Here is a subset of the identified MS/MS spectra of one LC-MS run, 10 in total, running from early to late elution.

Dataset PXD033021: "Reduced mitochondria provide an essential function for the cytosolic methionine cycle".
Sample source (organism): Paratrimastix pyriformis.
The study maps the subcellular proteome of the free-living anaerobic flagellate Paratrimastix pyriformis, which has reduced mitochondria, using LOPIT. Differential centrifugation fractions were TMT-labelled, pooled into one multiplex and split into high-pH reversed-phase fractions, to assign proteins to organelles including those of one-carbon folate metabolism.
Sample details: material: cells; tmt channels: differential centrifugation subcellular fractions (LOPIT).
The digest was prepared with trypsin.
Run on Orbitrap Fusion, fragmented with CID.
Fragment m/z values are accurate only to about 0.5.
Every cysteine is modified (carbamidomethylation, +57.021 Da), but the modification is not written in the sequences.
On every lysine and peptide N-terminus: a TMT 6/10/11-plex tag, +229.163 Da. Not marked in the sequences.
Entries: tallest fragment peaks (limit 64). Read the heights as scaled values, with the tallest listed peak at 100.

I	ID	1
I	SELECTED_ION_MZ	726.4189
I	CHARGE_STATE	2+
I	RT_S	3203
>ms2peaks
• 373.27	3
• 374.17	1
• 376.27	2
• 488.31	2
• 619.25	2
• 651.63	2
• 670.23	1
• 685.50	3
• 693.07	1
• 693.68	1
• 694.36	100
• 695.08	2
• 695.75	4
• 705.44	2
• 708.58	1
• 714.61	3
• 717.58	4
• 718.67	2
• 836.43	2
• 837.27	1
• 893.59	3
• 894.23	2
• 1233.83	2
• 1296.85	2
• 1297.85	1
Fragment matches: y1 (376.27)
Peptide call: TM[Oxidation]QQVGSVK (90%)

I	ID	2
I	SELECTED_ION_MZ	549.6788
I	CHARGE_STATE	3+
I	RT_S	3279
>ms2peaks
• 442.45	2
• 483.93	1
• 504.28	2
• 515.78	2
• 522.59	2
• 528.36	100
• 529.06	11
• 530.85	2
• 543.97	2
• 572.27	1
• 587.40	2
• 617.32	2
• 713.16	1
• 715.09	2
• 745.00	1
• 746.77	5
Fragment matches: y7++ (530.85), b1 (587.40)
Peptide call: KPAQM[Oxidation]LQK (90%)

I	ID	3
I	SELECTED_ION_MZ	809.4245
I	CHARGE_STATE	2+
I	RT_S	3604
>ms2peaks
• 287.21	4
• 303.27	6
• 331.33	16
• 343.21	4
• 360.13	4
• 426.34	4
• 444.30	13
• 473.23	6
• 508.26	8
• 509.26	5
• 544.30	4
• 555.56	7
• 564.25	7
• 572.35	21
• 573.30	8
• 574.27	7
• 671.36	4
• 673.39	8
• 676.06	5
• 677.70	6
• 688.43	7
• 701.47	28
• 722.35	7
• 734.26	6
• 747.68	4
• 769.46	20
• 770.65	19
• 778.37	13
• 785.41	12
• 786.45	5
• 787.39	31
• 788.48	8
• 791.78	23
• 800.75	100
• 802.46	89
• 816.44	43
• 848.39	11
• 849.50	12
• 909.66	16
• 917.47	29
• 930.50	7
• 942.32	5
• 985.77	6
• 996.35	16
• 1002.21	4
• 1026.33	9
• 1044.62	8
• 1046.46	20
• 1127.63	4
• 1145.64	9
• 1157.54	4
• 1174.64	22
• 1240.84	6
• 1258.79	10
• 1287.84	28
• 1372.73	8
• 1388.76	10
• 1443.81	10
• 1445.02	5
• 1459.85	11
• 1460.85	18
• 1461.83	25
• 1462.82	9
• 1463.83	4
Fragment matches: y3 (360.13), y4 (473.23), y6 (688.43), y7 (802.46), y8 (917.47), y9 (1046.46), y10 (1174.64), y11 (1287.84), b1 (331.33), b2 (444.30), b3 (572.35), b4 (701.47), b5 (816.44), b6 (930.50), b7 (1044.62), b8 (1145.64), b9 (1258.79), b10 (1372.73), b11 (1443.81), y3-NH3 (343.21), y6-NH3 (671.36), y7-NH3 (785.41), y10-NH3 (1157.54), b2-H2O (426.34), b3-NH3 (555.56), b8-H2O (1127.63), b9-H2O (1240.84), a1 (303.27), a3 (544.30), a4 (673.39), p-H2O++ (800.75), b3 isotope (573.30), y7-NH3 isotope (786.45)
Peptide call: TLQEDNNTLNAR (99%)

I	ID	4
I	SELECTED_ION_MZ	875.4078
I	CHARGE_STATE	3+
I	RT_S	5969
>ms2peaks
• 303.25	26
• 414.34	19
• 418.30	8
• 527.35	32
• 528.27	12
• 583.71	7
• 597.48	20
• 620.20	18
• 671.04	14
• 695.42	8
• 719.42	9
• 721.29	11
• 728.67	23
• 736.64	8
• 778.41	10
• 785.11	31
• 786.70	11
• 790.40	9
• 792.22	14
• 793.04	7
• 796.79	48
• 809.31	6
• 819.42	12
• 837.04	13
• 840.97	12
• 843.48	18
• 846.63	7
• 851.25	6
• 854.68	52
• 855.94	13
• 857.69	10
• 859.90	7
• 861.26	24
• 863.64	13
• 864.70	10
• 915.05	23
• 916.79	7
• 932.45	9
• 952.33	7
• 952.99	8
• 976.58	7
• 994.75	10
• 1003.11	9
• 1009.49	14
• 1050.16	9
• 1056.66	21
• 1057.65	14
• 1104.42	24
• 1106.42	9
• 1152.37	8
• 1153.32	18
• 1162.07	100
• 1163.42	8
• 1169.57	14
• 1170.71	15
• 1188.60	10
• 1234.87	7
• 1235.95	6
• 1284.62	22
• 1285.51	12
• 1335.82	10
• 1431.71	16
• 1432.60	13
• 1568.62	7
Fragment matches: y2 (303.25), y3 (418.30), y5 (620.20), y6 (721.29), y7 (792.22), y9 (1009.49), y10 (1169.57), y11 (1284.62), y12 (1431.71), y13 (1568.62), y13++ (785.11), y15++ (915.05), y19++ (1106.42), b2 (414.34), b3 (527.35), b5 (695.42), b6 (796.79), b8 (1056.66), b9++ (597.48), b10++ (671.04), b11++ (728.67), b13++ (837.04), b16++ (1003.11), b18++ (1104.42), b11-H2O++ (719.42), b3 isotope (528.27), y7 isotope (793.04), b8 isotope (1057.65), y11 isotope (1285.51), y12 isotope (1432.60)
Peptide call: AILPATPYHFDCGCATSDDQR (99%)

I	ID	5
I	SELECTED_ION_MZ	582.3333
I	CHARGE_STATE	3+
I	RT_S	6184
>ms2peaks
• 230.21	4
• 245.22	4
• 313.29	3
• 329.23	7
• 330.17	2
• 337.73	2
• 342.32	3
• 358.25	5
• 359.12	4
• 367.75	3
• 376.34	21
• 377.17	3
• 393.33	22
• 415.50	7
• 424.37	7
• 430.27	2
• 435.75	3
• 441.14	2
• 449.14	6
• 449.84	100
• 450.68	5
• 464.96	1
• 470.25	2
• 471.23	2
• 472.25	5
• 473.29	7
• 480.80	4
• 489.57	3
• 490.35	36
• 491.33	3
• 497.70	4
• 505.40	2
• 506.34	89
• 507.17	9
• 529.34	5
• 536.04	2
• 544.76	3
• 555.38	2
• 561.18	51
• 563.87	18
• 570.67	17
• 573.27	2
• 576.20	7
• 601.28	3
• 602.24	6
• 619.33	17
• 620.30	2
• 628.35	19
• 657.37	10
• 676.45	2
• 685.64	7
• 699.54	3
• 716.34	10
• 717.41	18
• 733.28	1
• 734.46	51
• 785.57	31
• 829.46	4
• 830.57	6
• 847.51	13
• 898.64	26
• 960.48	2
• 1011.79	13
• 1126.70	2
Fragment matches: y1 (376.34), y2 (490.35), y3 (619.33), y4 (734.46), y4++ (367.75), y5 (847.51), y5++ (424.37), y6++ (480.80), b2 (430.27), b3 (529.34), b4 (657.37), b5 (785.57), b5++ (393.33), b6 (898.64), b6++ (449.84), b7 (1011.79), b7++ (506.34), b8 (1126.70), b8++ (563.87), b9++ (628.35), b10++ (685.64), y4-H2O (716.34), y4-NH3 (717.41), b10-H2O++ (676.45), y1 isotope (377.17), y2 isotope (491.33), y3 isotope (620.30)
Peptide call: AEVQQLLDENK (99%)

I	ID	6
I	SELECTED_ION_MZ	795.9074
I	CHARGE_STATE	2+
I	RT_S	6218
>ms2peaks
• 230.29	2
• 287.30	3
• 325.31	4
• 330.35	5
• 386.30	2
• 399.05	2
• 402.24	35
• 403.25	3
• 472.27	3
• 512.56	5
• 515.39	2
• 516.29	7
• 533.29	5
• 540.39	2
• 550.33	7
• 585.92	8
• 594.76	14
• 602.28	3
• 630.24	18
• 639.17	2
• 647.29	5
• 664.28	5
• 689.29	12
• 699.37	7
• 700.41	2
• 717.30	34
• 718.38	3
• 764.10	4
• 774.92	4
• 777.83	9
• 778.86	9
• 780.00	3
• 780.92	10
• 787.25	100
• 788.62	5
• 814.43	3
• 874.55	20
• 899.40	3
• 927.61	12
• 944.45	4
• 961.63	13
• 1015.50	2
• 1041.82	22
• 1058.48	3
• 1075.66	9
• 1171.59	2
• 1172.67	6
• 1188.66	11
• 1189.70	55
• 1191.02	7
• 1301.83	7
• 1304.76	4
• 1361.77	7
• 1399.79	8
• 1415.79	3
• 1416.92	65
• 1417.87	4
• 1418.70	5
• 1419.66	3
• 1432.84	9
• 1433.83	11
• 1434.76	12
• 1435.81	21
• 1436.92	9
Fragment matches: y4 (550.33), y5 (664.28), y7 (874.55), y8 (961.63), y9 (1075.66), y10 (1189.70), y11 (1304.76), b1 (287.30), b2 (402.24), b3 (516.29), b4 (630.24), b5 (717.30), b6 (814.43), b7 (927.61), b8 (1041.82), b9 (1188.66), b10 (1301.83), b11 (1416.92), y3-NH3 (386.30), y4-NH3 (533.29), y10-NH3 (1172.67), b5-H2O (699.37), b11-NH3 (1399.79), a4 (602.28), a5 (689.29), p-H2O++ (787.25), b5 isotope (718.38), b11 isotope (1417.87)
Peptide call: GDNNSPLNFIDR (99%)

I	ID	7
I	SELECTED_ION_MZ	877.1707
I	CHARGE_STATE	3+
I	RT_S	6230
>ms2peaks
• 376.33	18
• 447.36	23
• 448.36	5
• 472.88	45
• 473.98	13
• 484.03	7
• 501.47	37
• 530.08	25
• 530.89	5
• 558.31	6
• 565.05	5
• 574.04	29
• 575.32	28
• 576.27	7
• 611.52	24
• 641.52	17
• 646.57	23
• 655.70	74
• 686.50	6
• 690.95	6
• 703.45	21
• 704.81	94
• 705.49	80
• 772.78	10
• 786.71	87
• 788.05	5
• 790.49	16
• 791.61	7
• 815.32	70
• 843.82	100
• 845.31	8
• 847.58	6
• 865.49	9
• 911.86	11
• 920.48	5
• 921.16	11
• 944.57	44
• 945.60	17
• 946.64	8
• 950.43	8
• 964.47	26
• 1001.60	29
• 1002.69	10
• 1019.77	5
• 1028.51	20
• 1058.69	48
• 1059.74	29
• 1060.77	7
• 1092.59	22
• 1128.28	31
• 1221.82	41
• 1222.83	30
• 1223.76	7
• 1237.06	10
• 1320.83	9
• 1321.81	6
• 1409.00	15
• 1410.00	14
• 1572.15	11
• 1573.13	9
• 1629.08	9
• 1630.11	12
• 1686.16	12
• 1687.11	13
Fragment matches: y1 (376.33), y2 (447.36), y3 (575.32), y4 (703.45), y5 (790.49), y7 (944.57), y7++ (472.88), y8 (1001.60), y8++ (501.47), y9 (1058.69), y9++ (530.08), y10 (1221.82), y10++ (611.52), y11 (1320.83), b6++ (574.04), b7++ (655.70), b8 (1409.00), b8++ (704.81), b9++ (786.71), b10 (1629.08), b10++ (815.32), b11++ (843.82), b13++ (920.48), b14++ (964.47), b15++ (1028.51), b16++ (1092.59), y3-NH3 (558.31), y4-NH3 (686.50), y2 isotope (448.36), y3 isotope (576.27), y5 isotope (791.61), y7 isotope (945.60), y8 isotope (1002.69), y10 isotope (1222.83), y11 isotope (1321.81), b8 isotope (1410.00)
Peptide call: KYPVLSYVYGGPGSQQAK (99%)

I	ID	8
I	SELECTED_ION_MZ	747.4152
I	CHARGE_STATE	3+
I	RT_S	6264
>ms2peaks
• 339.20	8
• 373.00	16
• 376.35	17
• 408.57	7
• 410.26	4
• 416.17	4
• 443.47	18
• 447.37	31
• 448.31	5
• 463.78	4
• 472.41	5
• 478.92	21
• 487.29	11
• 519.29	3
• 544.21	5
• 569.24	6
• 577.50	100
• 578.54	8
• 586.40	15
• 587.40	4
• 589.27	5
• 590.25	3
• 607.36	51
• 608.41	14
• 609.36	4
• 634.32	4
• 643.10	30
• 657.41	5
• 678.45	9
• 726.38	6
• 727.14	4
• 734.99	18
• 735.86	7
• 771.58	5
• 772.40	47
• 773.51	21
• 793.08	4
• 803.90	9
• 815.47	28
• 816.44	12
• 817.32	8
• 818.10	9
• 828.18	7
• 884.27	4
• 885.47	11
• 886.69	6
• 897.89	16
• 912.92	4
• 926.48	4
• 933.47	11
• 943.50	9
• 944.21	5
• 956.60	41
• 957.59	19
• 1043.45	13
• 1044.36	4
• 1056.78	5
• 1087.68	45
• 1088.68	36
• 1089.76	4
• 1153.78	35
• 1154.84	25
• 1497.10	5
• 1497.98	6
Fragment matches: y1 (376.35), y2 (447.37), y3 (607.36), y4++ (373.00), y5 (815.47), y6 (943.50), y6++ (472.41), y8 (1153.78), y8++ (577.50), y9++ (643.10), y10++ (678.45), y11++ (734.99), y13++ (828.18), y15++ (912.92), b2 (416.17), b3 (487.29), b4 (586.40), b5 (657.41), b6 (772.40), b7 (885.47), b7++ (443.47), b8 (956.60), b8++ (478.92), b9 (1087.68), b15++ (897.89), b16++ (933.47), y3-H2O (589.27), y6-NH3 (926.48), y2 isotope (448.31), b4 isotope (587.40), y3 isotope (608.41), b6 isotope (773.51), y5 isotope (816.44), b8 isotope (957.59), b9 isotope (1088.68), y8 isotope (1154.84)
Peptide call: SVAVADLAMPLQAHCAK (99%)

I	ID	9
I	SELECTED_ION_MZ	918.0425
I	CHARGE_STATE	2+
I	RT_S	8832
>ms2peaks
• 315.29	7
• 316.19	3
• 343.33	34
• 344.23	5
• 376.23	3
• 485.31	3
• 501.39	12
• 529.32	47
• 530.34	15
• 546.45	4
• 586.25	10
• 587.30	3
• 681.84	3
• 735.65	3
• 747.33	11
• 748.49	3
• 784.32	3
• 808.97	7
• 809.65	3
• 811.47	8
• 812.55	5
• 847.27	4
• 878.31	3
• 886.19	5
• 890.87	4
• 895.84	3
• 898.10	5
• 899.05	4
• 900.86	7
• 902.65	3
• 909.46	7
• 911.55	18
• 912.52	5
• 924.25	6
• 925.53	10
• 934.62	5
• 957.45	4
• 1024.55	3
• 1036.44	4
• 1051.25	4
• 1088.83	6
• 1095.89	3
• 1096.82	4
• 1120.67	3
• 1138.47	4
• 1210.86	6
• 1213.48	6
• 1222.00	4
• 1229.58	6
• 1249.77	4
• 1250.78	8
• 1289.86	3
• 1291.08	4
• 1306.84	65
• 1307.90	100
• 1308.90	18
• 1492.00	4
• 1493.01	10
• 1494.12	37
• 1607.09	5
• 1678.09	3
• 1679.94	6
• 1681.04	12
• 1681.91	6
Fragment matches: y5 (586.25), y8 (911.55), y9 (1024.55), y13 (1306.84), y14 (1493.01), y14++ (747.33), b1 (343.33), b2 (529.32), b6 (811.47), b9 (1120.67), b10 (1249.77), y13-NH3 (1289.86), a1 (315.29), a2 (501.39), b2 isotope (530.34), y5 isotope (587.30), b6 isotope (812.55), y8 isotope (912.52)
Peptide call: LWPGGALPVEQLGLR (99%)

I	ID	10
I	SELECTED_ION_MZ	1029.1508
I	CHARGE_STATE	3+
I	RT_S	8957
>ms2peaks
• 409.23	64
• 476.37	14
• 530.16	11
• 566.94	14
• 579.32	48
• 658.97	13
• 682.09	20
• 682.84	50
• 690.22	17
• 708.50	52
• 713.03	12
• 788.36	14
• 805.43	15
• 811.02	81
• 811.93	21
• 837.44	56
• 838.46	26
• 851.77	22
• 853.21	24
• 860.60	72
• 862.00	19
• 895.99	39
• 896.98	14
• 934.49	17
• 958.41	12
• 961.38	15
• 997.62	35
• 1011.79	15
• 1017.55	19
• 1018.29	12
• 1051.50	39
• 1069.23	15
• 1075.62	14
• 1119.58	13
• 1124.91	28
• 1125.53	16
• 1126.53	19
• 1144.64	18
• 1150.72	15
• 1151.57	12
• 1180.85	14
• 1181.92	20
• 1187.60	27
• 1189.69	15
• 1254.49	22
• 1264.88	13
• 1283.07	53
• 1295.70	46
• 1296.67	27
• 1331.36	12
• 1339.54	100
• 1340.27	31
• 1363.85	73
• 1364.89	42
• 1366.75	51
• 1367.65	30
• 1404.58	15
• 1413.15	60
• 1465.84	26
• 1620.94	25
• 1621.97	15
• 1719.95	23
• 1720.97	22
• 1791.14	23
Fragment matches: y3 (409.23), y5 (579.32), y6 (708.50), y7 (837.44), y9 (1051.50), y11 (1295.70), y12 (1366.75), y13 (1465.84), y15++ (862.00), b2 (476.37), b5 (805.43), b6 (934.49), b8 (1150.72), b9 (1264.88), b10 (1363.85), b12 (1620.94), b12++ (811.02), b13 (1719.95), b13++ (860.60), b14 (1791.14), b14++ (895.99), b16++ (1018.29), b17++ (1075.62), b20++ (1254.49), b21++ (1283.07), b22++ (1339.54), b23++ (1413.15), y15-H2O++ (853.21), b13-H2O++ (851.77), y10 or b19-H2O++ (1180.85), b19++ or y21-H2O++ (1189.69), y7 isotope (838.46), b8 isotope (1151.57), y11 isotope (1296.67), b10 isotope (1364.89), y12 isotope (1367.65), b12 isotope (1621.97), b13 isotope (1720.97)
Peptide call: FVDVDESENVQEVADEDVEEGLFSR (99%)